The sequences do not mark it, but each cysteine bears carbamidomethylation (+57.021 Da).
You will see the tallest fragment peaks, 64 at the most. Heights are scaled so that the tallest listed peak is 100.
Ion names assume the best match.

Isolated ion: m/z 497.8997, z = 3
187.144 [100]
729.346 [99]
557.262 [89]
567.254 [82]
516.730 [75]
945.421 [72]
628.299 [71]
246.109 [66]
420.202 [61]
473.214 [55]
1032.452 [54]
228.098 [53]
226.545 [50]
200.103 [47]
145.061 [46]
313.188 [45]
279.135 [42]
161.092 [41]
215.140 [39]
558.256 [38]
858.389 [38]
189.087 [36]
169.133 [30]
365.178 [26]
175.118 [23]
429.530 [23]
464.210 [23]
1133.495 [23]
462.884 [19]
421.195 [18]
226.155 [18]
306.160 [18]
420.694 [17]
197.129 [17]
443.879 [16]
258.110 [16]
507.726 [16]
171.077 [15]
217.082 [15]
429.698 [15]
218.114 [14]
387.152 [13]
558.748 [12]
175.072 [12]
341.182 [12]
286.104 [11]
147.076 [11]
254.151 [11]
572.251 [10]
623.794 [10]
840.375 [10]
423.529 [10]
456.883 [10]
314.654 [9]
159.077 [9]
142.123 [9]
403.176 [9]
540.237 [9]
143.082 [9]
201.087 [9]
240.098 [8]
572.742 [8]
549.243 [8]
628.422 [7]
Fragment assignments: 175.118 y1 +R, 306.160 y2 +M, 420.202 y3 +N, 557.262 y4 +H, 279.135 y4++, 628.299 y5 +A, 314.654 y5++, 729.346 y6 +T, 365.178 y6++, 858.389 y7 +E, 429.698 y7++, 945.421 y8 +S, 473.214 y8++, 1032.452 y9 +S, 516.730 y9++, 1133.495 y10 +T, 567.254 y10++, 623.794 y11++ +L, 145.061 b2 +SG, 246.109 b3 +T, 403.176 y3-NH3, 540.237 y4-NH3, 840.375 y7-H2O, 420.694 y7-H2O++, 464.210 y8-H2O++, 507.726 y9-H2O++, 228.098 b3-H2O, 341.182 b4-H2O, 218.114 a3, 147.076 internal-SS-CO, 159.077 internal-GT, 161.092 internal-TS-CO, 171.077 internal-TS-H2O, 175.072 internal-SS, 187.144 internal-TL-CO, 189.087 internal-TS, 197.129 internal-TL-H2O, 215.140 internal-TL, 217.082 internal-SE, 421.195 y7-H2O++ iso1
Match: SGTLTSSETAHNMR
Confidence: 99%
Could also be: none in contention
Modified residues: none; Chemical formula: C58H98N20O24S; Monoisotopic mass: 1490.6784 Da; Precursor mass error: -0.7 ppm; Share of listed intensity explained: 77%; Backbone bonds with an ion: 12 of 13; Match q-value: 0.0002; Protein: Elongation factor 2 (FOMPIDRAFT_1023239, S8E972); Residues: 466-479; Observed mass: 1490.677 Da; Order not fixed by the main ion series: S1-G2

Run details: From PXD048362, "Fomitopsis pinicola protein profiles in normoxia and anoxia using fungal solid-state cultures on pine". Sample origin: Fomitopsis pinicola. Digestion enzyme: trypsin. What were the spectra measured on? Orbitrap Exploris 480.